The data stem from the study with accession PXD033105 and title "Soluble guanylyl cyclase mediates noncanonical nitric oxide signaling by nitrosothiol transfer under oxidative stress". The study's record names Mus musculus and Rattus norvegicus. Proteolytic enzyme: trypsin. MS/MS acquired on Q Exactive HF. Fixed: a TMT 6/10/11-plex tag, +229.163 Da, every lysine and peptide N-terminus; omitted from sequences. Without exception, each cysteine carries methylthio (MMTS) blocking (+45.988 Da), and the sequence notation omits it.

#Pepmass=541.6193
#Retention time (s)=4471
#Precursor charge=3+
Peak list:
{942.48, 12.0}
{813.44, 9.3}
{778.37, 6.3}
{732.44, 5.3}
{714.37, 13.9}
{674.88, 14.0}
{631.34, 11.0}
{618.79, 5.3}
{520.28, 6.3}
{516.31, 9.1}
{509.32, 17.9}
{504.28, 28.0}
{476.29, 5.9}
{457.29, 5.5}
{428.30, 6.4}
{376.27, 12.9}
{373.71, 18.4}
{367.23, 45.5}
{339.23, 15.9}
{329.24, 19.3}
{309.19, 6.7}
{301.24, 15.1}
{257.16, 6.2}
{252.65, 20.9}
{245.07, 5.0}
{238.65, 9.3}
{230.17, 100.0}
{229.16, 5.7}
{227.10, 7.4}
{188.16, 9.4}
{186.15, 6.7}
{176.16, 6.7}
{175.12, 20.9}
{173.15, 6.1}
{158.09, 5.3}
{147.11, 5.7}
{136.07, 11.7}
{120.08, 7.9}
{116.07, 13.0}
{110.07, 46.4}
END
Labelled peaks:
110.07	imm(H)
158.09	y1-NH3
175.12	y1
230.17	whole tag
245.07	DE internal
252.65	b2²⁺
257.16	y2-NH3
309.19	b3²⁺
339.23	a1
367.23	b1
373.71	b4²⁺
476.29	a2
504.28	b2
516.31	y4
520.28	precursor-CH4SO³⁺
618.79	b8²⁺
631.34	y5
714.37	y6-CH4SO
778.37	y6
813.44	y7-CH4SO
942.48	y8-CH4SO
First choice: HHLEVM[Oxidation]DELVR
Match probability: 0.99
Elemental formula: C67[13C]4H116N19[15N]O21S | Precursor error: -5.4 ppm | Matched intensity: 68% | Bonds covered: 9 of 10 | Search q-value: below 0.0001 | Taxon: Rattus norvegicus | Residues the ladder does not order: L9-V10